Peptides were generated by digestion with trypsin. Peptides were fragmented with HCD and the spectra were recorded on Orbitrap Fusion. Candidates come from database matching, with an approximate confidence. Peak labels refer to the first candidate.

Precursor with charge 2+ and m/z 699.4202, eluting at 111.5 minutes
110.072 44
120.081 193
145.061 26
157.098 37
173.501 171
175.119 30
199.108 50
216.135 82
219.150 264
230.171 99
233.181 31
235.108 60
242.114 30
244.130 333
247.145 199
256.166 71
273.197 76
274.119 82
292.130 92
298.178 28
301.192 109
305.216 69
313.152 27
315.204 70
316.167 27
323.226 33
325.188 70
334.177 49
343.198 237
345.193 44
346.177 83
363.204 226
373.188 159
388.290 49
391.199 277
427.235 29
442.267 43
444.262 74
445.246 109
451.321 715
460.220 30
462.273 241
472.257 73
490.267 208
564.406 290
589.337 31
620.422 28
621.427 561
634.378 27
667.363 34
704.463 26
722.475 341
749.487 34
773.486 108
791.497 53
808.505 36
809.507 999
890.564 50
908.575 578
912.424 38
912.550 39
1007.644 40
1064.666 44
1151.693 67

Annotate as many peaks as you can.
451.321 y1
564.406 y2
621.427 y3
722.475 y4
809.507 y5
908.575 y6
1007.644 y7
1064.666 y8
1151.693 y9
247.145 b2
334.177 b3
391.199 b4
490.267 b5
589.337 b6
704.463 y4-H2O
791.497 y5-H2O
890.564 y6-H2O
316.167 b3-H2O
373.188 b4-H2O
472.257 b5-H2O
219.150 a2
363.204 a4
462.273 a5
145.061 internal SG
157.098 internal GV
235.108 internal FS
244.130 internal SGV
256.166 internal GVV
274.119 internal FSG-H2O
292.130 internal FSG
343.198 internal SGVV
120.081 imm F
305.216 tag ion

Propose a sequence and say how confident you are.
- VFSGVVSTGLK(tmtpro), probability 99%

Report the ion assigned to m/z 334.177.
m/z 334.177 is labelled b3, which refers to the first 3 residues (VFS), charge 1+.

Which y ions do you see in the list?
y1, y2, y3, y4, y5, y6, y7, y8 and y9.

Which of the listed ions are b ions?
b2, b3, b4, b5 and b6.

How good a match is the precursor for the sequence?
The error is +0.6 ppm, given a calculated m/z of 699.4198.